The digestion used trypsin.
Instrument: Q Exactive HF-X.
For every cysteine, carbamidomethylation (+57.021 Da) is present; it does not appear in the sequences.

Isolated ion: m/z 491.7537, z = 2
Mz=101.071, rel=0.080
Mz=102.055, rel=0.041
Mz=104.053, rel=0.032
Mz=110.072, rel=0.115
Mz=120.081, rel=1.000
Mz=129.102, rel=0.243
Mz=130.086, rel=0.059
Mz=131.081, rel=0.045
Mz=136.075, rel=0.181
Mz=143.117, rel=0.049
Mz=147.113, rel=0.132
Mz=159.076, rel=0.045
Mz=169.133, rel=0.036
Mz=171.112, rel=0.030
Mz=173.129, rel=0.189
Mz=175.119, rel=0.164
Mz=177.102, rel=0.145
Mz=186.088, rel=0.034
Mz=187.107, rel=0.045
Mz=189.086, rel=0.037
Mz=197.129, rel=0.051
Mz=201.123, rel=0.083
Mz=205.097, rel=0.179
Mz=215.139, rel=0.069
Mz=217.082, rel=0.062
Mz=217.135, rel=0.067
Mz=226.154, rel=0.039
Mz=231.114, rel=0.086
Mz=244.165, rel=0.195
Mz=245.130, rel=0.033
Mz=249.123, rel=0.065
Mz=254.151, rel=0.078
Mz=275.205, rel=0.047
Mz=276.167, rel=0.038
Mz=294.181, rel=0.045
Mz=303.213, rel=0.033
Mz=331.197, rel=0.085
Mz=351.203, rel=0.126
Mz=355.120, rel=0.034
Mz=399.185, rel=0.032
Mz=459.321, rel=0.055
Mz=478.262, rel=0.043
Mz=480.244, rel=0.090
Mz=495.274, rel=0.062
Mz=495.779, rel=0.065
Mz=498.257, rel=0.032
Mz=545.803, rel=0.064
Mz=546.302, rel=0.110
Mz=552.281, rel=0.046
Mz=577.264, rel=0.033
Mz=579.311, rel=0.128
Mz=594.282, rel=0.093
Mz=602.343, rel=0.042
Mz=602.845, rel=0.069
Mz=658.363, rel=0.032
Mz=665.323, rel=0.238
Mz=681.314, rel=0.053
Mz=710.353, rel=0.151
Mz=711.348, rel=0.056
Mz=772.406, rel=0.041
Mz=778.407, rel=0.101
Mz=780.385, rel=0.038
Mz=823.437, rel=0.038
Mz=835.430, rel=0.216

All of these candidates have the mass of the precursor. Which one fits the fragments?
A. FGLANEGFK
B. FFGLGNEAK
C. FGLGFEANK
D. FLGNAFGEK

A
In terms of matched b and y ions, the counts are 9 for A, 2 for B, 5 for C and 4 for D.

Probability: 0.99
Peak labels: immonium F (120.081), y1-H2O (129.102), y6 (665.323), y8 (835.430), b2 (205.097), a2 (177.102), y1 (147.113), y3 (351.203), y7 (778.407), y5 (594.282), y4 (480.244), y1-NH3 (130.086), GL-CO internal (143.117), y2 (294.181), immonium E (102.055), AN internal (186.088), y5-NH3 (577.264), GL internal (171.112)